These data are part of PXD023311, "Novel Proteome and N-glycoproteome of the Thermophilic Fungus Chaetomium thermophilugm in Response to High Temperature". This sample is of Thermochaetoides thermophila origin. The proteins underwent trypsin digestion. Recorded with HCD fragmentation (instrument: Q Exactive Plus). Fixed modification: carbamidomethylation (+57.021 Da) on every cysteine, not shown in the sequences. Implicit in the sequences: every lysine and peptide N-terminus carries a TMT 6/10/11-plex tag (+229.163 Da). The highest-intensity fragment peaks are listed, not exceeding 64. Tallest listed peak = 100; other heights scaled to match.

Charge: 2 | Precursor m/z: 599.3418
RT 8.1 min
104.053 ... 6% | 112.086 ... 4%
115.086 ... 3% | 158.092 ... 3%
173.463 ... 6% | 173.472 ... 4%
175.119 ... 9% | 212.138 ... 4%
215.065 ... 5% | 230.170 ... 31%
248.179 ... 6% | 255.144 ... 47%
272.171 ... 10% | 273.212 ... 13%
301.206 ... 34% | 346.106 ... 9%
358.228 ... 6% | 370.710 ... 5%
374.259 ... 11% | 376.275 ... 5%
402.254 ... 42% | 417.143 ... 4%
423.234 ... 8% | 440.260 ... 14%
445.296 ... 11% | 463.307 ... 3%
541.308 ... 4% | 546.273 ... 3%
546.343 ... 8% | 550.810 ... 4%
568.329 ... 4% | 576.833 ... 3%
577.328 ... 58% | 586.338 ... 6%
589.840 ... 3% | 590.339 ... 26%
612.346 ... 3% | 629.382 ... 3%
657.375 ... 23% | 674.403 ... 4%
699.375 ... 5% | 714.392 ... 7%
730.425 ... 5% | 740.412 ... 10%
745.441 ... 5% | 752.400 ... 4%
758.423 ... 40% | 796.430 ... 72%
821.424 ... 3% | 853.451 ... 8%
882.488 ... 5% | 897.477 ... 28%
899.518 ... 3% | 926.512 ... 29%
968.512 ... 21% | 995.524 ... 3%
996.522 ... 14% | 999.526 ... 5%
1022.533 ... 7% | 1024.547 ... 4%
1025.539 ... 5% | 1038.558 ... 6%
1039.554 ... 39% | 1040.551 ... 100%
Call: ATPSATPAPR
Est. probability: 99%
Mods: only the fixed ones
Theoretical neutral mass: 1196.6716 Da
Explained intensity: 55%
Order taken from the database: P7-A8
Peak labels: 175.119 y1, 272.171 y2, 440.260 y4, 541.308 y5, 612.346 y6, 699.375 y7, 796.430 y8, 897.477 y9, 301.206 b1, 402.254 b2, 586.338 b4, 657.375 b5, 758.423 b6, 926.512 b8, 158.092 y1-NH3, 255.144 y2-NH3, 423.234 y4-NH3, 568.329 b4-H2O, 740.412 b6-H2O, 273.212 a1, 374.259 a2, 629.382 a5, 730.425 a6, 590.339 prec-H2O++, 112.086 imm. R-NH3, 230.170 tag ion